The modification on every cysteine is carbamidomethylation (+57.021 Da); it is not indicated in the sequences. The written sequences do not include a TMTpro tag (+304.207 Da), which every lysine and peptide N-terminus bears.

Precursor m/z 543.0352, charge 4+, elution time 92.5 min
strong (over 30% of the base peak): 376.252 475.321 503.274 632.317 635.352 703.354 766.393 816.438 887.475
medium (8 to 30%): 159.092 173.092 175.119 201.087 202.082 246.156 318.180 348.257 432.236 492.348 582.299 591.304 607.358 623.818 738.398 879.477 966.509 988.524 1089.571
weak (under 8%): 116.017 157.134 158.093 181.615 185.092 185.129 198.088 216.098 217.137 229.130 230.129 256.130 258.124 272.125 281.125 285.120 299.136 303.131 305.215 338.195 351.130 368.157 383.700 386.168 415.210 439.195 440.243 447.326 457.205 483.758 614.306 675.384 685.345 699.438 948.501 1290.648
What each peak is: {"int. AI-28": 157.134, "y1-17": 158.093, "immonium W": 159.092, "int. TA": 173.092, "y1": 175.119, "int. AI": 185.129, "int. NT-18": 198.088, "int. AE": 201.087, "int. SN": 202.082, "int. NT": 216.098, "y2-17": 229.130, "int. AW-28": 230.129, "y2": 246.156, "int. AW": 258.124, "int. AEA": 272.125, "int. SNT-18": 285.120, "int. SNT": 303.131, "whole tag": 305.215, "a1": 348.257, "b1": 376.252, "y3-17": 415.210, "y3": 432.236, "a2": 447.326, "b2": 475.321, "y4": 503.274, "a3": 607.358, "y5-18": 614.306, "y5": 632.317, "b3": 635.352, "y6-18": 685.345, "y6": 703.354, "a4": 738.398, "b4": 766.393, "y7": 816.438, "b5": 879.477, "y8": 887.475, "b6-18": 948.501, "b6": 966.509, "y9": 988.524, "y10": 1089.571, "y12": 1290.648}
Sequence: AVCMLSNTTAIAEAWAR 99%
Elemental formula: C87[13C]7H154N24[15N]2O28S2; Mass error: +3.4 ppm; Matched intensity: 85%; Cleavages seen: 16 of 16; Neutral mass: 2168.112 Da

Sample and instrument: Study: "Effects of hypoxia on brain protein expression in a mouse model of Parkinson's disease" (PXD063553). Material from Mus musculus was analysed. The study tests whether chronic continuous hypoxia (11% oxygen) prevents neurodegeneration in a mouse Parkinson's disease model made by intrastriatal injection of alpha-synuclein preformed fibrils, with alpha-synuclein monomer as the control. Substantia nigra proteomes and phosphoproteomes from four groups (monomer or fibril injection, each under normoxia or hypoxia) were quantified by TMTpro multiplexing. Recorded for this sample: strain: C57BL/6J; material: substantia nigra; extract: phosphopeptide enrichment (Fe-NTA); method: TMTpro multiplex, Orbitrap LC-MS/MS; mixed conditions: alpha-synuclein monomer or preformed fibril injection, normoxia (21% oxygen) or hypoxia (11% oxygen). The proteins had been digested by trypsin. Peptides were fragmented with HCD.